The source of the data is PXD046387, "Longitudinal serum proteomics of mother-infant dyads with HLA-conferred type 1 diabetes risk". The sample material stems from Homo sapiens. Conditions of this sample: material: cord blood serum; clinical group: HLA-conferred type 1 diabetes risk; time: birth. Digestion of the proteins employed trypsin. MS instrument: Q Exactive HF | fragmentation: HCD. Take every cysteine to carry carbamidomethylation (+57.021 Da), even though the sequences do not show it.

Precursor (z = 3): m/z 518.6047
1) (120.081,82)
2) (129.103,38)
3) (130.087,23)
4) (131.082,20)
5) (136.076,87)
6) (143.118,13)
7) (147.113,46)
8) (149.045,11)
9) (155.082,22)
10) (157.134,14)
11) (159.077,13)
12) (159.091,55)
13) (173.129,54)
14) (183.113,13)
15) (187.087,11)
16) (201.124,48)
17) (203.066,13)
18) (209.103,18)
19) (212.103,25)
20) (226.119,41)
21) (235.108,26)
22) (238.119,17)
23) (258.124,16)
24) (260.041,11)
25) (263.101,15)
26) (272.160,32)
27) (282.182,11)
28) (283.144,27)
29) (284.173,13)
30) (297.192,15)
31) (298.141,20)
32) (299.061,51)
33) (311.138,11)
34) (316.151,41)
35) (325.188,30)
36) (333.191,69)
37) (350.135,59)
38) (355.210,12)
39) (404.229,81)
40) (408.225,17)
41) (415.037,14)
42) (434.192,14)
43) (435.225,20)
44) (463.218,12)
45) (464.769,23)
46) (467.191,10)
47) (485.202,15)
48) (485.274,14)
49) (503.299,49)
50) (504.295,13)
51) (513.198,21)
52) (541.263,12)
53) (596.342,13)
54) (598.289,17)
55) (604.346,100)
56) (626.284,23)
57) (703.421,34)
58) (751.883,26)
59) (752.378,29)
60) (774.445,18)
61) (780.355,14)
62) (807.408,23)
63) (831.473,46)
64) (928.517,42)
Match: ISDFYPGAVTVAWK - firm
Elemental formula: C75H108N16O20 | Calculated monoisotopic mass: 1552.7926 Da | Precursor mass error: -0.2 ppm | Explained intensity: 75% | Bond coverage: 12 of 13 | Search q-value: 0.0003
Fragment assignments: 120.081 immonium F | 129.103 y1-H2O | 130.087 y1-NH3 | 136.076 immonium Y | 147.113 y1 | 155.082 internal-PG | 159.091 immonium W | 173.129 a2 | 183.113 b2-H2O | 201.124 b2 | 203.066 internal-SD | 226.119 internal-PGA | 235.108 internal-DF-CO | 258.124 internal-AW | 263.101 internal-DF | 272.160 internal-AVT | 283.144 internal-FY-CO | 298.141 b3-H2O | 311.138 internal-FY | 316.151 b3 | 325.188 internal-PGAV | 333.191 y2 | 350.135 internal-SDF | 404.229 y3 | 435.225 a4 | 463.218 b4 | 464.769 y9++ | 503.299 y4 | 513.198 internal-SDFY | 598.289 a5 | 604.346 y5 | 626.284 b5 | 703.421 y6 | 774.445 y7 | 780.355 b7 | 831.473 y8 | 928.517 y9